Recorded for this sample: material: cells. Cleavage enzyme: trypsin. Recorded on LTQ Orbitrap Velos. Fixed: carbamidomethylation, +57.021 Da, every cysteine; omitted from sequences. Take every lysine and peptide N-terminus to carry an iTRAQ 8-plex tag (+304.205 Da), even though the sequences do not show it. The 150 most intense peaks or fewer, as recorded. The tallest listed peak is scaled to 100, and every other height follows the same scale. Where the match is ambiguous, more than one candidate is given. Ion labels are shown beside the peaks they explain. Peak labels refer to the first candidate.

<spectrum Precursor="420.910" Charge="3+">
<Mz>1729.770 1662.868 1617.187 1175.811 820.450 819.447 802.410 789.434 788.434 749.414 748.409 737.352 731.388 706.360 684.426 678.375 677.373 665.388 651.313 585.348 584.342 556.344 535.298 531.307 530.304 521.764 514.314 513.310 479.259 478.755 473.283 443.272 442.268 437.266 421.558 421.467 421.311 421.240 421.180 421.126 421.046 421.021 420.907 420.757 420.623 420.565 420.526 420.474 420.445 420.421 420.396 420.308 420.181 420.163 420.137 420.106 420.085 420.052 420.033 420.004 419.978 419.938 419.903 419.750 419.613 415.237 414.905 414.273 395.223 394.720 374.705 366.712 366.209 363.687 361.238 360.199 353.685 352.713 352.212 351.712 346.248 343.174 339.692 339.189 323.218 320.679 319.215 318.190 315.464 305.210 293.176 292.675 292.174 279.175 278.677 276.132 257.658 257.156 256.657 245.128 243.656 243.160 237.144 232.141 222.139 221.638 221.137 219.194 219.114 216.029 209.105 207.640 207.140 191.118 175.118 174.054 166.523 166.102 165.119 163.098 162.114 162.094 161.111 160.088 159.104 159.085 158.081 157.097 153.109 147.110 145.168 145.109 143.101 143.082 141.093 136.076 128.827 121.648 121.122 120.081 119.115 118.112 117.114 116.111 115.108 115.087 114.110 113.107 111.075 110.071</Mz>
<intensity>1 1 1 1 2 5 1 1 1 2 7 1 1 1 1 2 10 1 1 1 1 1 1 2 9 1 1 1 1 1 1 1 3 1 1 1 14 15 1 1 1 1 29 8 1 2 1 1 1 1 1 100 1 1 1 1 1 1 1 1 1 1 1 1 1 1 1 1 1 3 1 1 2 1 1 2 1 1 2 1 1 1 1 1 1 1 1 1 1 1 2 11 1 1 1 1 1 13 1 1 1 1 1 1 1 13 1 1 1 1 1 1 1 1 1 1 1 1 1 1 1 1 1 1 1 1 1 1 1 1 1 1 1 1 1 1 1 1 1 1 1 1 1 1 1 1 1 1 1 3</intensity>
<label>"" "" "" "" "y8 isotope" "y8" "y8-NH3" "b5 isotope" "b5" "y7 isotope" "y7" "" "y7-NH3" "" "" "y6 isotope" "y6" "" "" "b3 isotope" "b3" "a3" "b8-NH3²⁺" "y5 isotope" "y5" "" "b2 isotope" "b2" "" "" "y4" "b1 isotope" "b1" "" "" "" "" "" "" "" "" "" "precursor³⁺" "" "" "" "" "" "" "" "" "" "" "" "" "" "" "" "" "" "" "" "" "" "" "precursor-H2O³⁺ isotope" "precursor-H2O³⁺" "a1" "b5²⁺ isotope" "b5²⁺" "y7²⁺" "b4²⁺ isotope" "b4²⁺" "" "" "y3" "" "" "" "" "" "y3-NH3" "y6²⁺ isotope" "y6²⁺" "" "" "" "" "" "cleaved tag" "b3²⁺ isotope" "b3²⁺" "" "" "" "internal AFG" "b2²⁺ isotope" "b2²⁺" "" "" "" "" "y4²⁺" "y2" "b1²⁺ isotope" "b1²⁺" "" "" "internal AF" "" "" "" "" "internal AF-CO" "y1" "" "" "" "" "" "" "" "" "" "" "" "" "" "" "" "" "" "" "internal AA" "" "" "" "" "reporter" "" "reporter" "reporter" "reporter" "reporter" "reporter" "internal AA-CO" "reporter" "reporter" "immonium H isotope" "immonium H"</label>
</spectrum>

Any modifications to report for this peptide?
Negative.

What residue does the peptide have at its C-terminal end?
That is arginine (R).

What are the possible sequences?
HAAFGIQGR (99%)